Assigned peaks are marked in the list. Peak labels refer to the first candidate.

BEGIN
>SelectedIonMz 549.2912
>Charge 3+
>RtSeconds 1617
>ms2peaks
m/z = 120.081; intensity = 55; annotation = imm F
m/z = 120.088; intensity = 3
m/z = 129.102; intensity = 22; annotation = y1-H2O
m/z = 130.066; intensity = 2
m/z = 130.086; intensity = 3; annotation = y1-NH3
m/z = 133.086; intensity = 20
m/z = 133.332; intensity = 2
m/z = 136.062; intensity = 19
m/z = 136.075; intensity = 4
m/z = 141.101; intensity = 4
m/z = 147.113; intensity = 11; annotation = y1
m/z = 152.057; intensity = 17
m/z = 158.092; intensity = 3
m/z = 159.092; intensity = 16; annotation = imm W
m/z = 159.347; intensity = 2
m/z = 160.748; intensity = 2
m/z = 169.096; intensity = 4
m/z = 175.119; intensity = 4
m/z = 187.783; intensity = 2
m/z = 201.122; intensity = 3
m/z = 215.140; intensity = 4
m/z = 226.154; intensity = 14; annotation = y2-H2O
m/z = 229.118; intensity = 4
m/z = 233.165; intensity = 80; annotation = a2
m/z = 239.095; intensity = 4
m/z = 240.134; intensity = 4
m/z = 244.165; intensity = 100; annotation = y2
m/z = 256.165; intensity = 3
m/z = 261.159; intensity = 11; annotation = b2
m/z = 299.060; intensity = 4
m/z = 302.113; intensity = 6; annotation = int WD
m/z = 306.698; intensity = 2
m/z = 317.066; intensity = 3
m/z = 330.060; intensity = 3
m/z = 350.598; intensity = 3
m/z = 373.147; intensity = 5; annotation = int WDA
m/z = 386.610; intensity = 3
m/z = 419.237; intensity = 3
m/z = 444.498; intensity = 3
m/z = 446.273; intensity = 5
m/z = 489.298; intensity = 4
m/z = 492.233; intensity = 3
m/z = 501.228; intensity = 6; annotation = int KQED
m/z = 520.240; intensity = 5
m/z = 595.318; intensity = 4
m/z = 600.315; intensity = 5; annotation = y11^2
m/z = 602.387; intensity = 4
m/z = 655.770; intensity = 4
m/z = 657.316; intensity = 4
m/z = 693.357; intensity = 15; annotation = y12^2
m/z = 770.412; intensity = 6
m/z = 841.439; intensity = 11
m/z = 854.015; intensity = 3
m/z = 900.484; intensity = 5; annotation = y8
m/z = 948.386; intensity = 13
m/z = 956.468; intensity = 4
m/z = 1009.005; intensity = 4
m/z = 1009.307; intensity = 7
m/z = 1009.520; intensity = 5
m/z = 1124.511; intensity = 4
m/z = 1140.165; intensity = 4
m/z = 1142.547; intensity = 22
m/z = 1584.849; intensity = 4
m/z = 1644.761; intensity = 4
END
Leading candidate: FIWDALGVKQEDPK
Confidence: probable, 90%
PTMs: none | Elemental formula: C77H116N18O22 | Explained intensity: 58% | Bonds covered: 5 of 13 | Protein match: Membrane alanine aminopeptidase (CCNA_01202, A0A0H3C5Y0) | Location: 340-353 | Precursor neutral mass: 1644.852 Da | Stretches of unproven order: F1-I2, D4-L6, G7-D12

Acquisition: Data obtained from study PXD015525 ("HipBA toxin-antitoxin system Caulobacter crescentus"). Species sampled: Caulobacter vibrioides NA1000. Proteins were digested with trypsin. Spectra were recorded on Q Exactive using HCD fragmentation.